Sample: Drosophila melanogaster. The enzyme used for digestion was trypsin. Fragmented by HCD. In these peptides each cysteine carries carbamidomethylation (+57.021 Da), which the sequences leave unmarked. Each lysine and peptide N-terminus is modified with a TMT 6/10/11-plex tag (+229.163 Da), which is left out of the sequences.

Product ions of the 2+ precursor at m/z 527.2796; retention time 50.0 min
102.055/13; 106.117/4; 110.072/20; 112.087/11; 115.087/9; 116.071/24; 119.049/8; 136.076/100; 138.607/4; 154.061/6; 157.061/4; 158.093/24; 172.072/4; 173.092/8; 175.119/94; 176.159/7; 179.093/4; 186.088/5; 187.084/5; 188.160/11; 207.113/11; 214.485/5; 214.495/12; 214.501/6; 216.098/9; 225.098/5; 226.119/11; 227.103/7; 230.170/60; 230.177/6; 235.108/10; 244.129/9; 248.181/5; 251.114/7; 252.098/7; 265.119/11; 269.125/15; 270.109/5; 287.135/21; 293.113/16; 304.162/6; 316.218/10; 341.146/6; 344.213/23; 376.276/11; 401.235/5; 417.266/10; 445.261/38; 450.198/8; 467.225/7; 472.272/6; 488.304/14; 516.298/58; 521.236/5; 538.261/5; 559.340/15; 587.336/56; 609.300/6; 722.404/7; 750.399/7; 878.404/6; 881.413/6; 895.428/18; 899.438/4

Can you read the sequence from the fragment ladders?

Since the precursor at m/z 527.2796 has charge 2+, its neutral mass is 1052.545 Da.

From a start of water plus a proton (19.018), the y ions read from the C-terminal end:
y1 175.119: +156.101 = R
y2 304.162: +129.043 = E
y3 467.225: +163.063 = Y
y4 538.261: +71.036 = A
y5 609.300: +71.039 = A
From the final y ion to the full peptide (MH+): 444.25 = tentatively N + T, or Q + S, after taking off the terminal +229.16, order unknown

b series (read from the N-terminus; start 1.007, a proton):
b1 344.213: +343.206 = N with the terminal +229.16
b2 445.261: +101.048 = T
b3 516.298: +71.037 = A
b4 587.336: +71.038 = A
b5 750.399: +163.063 = Y
What is left from the last b ion to MH+ less water: 285.14 = tentatively E + R, or V + W, order unknown

NTAAYER, calculated mass 1052.545 Da, is the peptide that was matched.

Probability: 99%
Matched peaks: 102.055 [E immonium], 112.087 [R-NH3 immonium], 136.076 [Y immonium], 158.093 [y1-NH3], 173.092 [internal TA], 175.119 [y1], 207.113 [internal AY-CO], 226.119 [internal TAA-H2O], 230.170 [tag ion], 235.108 [internal AY], 244.129 [internal TAA], 265.119 [internal YE-CO], 287.135 [y2-NH3], 293.113 [internal YE], 304.162 [y2], 316.218 [a1], 344.213 [b1], 417.266 [a2], 445.261 [b2], 450.198 [y3-NH3], 467.225 [y3], 488.304 [a3], 516.298 [b3], 521.236 [y4-NH3], 538.261 [y4], 559.340 [a4], 587.336 [b4], 609.300 [y5], 722.404 [a5], 750.399 [b5]